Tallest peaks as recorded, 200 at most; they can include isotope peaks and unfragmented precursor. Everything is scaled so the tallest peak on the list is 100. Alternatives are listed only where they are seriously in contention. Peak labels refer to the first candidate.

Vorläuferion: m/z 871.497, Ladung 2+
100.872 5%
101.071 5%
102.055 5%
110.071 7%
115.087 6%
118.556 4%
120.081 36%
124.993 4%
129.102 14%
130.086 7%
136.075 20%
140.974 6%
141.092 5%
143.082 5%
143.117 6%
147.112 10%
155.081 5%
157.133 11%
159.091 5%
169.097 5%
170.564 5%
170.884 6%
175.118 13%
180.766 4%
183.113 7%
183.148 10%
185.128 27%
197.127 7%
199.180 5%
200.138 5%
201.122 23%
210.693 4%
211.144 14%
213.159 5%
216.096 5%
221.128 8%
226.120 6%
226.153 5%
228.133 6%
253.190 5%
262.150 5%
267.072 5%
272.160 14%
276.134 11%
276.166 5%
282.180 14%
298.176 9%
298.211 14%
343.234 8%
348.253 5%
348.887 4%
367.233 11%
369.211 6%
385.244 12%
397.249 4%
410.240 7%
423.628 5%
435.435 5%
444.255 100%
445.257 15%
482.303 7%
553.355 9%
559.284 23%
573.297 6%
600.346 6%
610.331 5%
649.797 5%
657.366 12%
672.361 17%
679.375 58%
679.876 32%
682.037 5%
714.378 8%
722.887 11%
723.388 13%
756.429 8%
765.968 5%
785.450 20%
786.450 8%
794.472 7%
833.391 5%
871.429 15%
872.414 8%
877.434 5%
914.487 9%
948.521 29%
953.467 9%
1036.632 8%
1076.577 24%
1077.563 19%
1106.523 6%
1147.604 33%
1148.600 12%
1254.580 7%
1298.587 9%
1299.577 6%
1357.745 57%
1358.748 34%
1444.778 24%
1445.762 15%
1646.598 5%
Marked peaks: 175.118 (y1); 276.166 (y2); 444.255 (y4); 559.284 (y5); 672.361 (y6); 785.450 (y7); 948.521 (y8); 1076.577 (y9); 1147.604 (y10); 1357.745 (y12); 679.375 (y12++); 1444.778 (y13); 722.887 (y13++); 185.128 (b2); 298.211 (b3); 385.244 (b4); 482.303 (b5); 794.472 (b8); 714.378 (y13-NH3++); 367.233 (b4-H2O); 157.133 (a2); 169.097 (internal PA); 183.113 (internal IS-H2O); 183.148 (internal PL-CO); 201.122 (internal IS); 211.144 (internal PL); 272.160 (internal AIS); 282.180 (internal PLA); 298.176 (internal ISP); 369.211 (internal AISP); 410.240 (internal PLAQ); 101.071 (imm Q); 136.075 (imm Y); 445.257 (y4 isotope); 679.876 (y12++ isotope); 723.388 (y13++ isotope); 786.450 (y7 isotope); 1148.600 (y10 isotope); 1358.748 (y12 isotope)
Shortlist:
- LAISPLAQYLLDPATR 0.99
PTMs: none
Formula: C80H132N20O23
Intensity explained: 63%
Bond coverage: 13 of 15
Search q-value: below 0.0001
Precursor neutral mass: 1740.979 Da

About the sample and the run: The specimen is from Marchantia polymorpha. Conditions of this sample: run type: fraction series; material: thallus with rhizoids; pooled conditions: Tak-1, Tak-2, Mpfer-1, Mpmri-1; extract: strong cation exchange fractionation; fraction: SCX fraction 8. Cleaved with trypsin. Spectra were acquired by HCD fragmentation; the instrument was Q Exactive Plus.